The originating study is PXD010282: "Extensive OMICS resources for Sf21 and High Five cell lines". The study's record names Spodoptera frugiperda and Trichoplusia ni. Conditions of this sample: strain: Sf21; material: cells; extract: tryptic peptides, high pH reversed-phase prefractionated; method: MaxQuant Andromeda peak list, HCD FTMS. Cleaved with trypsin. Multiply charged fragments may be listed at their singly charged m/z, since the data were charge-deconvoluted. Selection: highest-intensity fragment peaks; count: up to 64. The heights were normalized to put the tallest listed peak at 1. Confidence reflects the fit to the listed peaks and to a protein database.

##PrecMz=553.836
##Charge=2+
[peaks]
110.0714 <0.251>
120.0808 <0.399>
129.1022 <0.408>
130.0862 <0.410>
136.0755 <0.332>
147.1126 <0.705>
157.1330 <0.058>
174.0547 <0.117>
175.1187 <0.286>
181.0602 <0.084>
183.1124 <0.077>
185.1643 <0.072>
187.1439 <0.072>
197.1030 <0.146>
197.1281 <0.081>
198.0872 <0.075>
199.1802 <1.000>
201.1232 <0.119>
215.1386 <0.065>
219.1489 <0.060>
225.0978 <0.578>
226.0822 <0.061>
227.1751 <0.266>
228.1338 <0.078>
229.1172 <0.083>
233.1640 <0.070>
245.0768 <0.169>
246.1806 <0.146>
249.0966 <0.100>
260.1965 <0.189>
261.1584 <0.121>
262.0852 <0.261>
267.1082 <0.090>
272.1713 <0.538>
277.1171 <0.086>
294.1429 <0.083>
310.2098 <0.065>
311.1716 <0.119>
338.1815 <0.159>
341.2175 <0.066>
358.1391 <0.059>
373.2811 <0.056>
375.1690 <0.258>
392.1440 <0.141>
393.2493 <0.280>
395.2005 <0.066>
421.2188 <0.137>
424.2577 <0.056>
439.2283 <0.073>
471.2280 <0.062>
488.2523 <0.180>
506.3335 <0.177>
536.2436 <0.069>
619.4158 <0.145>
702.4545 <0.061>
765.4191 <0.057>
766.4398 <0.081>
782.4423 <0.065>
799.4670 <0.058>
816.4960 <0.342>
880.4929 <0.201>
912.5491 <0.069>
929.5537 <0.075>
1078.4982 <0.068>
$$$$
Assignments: y(1) +K at 147.1126, y(2) +V at 246.1806, y(3) +F at 393.2493, y(4) +L at 506.3335, y(5) +L at 619.4158, y(5)++ at 310.2098, y(7) +NM[Oxidation] at 880.4929, b(2) +LL at 227.1751, b(3) +N at 341.2175, b(4) +M[Oxidation] at 488.2523, y(1)-H2O at 129.1022, y(1)-NH3 at 130.0862, y(6)-CH4SO at 702.4545, y(7)-CH4SO at 816.4960, b(4)-CH4SO at 424.2577, b(4)-NH3 at 471.2280, a(2) at 199.1802, LNM[Oxidation] internal at 375.1690, Imm-F at 120.0808
Match: LLNM[Oxidation]LLFVK
Confidence in the match: 99%
PTMs: oxidation on M4; Molecular formula: C53H91N11O12S; Monoisotopic mass: 1105.6569 Da; Bond coverage: 7 of 8; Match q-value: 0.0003; Measured neutral mass: 1105.657 Da